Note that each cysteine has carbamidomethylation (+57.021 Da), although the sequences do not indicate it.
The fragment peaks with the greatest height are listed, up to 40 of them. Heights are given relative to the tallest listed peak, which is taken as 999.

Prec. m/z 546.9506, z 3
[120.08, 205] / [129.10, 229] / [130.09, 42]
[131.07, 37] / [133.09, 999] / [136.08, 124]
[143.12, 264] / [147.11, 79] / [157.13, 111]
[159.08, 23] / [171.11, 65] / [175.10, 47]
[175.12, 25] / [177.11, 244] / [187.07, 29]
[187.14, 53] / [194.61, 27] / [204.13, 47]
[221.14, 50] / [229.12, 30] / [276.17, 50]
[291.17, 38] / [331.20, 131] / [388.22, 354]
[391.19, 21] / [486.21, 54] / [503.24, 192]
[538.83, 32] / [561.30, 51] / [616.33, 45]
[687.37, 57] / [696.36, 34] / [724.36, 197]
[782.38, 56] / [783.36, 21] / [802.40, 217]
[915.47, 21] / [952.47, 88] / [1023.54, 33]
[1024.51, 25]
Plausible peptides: none found

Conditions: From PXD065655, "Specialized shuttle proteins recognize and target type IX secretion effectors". The sample was obtained from Flavobacterium johnsoniae. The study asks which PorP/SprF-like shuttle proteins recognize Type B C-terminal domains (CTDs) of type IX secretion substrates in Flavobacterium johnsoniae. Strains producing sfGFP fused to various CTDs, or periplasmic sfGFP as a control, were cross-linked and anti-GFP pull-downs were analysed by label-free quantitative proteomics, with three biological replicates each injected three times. Sample details: strain: CJ1827 (streptomycin-resistant derivative of ATCC 17061); material: cell lysate; medium: Casitone Yeast Extract (CYE); extract: anti-GFP co-immunoprecipitation after DSSO cross-linking. Digestion protease: trypsin. Instrument | Q Exactive Plus. Peaks come from MaxQuant's processed lists, in which most multiply charged fragments are given as 1+.